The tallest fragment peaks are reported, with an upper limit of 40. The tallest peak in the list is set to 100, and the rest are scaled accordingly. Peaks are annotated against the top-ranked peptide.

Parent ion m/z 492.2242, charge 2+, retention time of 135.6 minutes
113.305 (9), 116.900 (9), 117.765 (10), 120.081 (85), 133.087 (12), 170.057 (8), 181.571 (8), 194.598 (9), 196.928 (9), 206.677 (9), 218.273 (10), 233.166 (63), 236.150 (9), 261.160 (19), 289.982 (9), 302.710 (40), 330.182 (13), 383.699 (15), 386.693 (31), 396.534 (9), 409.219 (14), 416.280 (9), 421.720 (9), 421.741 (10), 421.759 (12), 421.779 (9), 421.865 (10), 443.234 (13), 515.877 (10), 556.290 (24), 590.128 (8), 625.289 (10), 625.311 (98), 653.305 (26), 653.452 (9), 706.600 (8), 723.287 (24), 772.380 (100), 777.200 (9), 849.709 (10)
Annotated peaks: 409.22 [y3+], 556.29 [y4+], 723.29 [y5+], 261.16 [b2+], 625.31 [y5-H3PO4+], 772.38 [y6-H3PO4+], 386.69 [y6-H3PO4++], 330.18 [b3-H3PO4+], 233.17 [a2+], 443.23 [precursor-H3PO4++], 120.08 [Imm-F]
Suggested sequence: LFS[Phospho]FFSR
Confidence in the match: 99%
PTMs: phosphorylation on S3 | Intensity explained: 60% | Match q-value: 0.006 | Organism: Homo sapiens | Observed mass: 982.434 Da | Order not fixed by the main ion series: L1-F2, F5-R7

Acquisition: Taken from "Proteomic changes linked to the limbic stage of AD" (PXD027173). Taxonomy: Homo sapiens. Sample conditions: material: brain tissue, perirhinal cortex; clinical group: Alzheimer's disease (Braak stage III-IV); extract: Fe(III)-IMAC phosphopeptide enrichment. The peptides result from digestion with trypsin. The instrument was Q Exactive HF, and the fragmentation method was HCD.